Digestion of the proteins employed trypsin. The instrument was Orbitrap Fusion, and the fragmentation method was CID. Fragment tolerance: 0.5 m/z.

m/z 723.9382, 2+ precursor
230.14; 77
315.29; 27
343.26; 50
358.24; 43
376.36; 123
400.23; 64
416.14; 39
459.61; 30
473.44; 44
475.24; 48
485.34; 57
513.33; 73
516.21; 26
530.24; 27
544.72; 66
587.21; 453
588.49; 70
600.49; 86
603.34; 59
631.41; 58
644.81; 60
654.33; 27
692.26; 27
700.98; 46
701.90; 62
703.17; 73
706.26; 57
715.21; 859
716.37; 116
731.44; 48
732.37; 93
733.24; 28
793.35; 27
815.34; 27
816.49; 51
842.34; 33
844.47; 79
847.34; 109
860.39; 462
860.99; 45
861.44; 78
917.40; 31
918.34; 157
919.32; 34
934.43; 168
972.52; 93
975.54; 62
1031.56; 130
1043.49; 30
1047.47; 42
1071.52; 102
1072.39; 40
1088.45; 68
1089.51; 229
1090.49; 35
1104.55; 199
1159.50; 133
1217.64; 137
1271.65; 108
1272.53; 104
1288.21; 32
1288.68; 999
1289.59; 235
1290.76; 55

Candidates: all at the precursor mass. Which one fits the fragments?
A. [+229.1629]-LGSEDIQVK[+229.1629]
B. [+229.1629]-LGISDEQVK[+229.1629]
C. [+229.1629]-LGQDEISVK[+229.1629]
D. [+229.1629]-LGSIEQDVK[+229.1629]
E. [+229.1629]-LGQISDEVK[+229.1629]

Selected: B, [+229.1629]-LGISDEQVK[+229.1629].

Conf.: almost certain
Fragment annotation:
376.36  y1+ +K[+229.1629]
475.24  y2+ +V
603.34  y3+ +Q
732.37  y4+ +E
847.34  y5+ +D
934.43  y6+ +S
1047.47  y7+ +I
1104.55  y8+ +G
343.26  b1+ +[+229.1629]-L
400.23  b2+ +G
513.33  b3+ +I
600.49  b4+ +S
844.47  b6+ +DE
972.52  b7+ +Q
1071.52  b8+ +V
917.40  y6-NH3+
315.29  a1+
485.34  a3+
816.49  a6+
1043.49  a8+
715.21  parent-H2O++
733.24  y4+ M+1
1072.39  b8+ M+1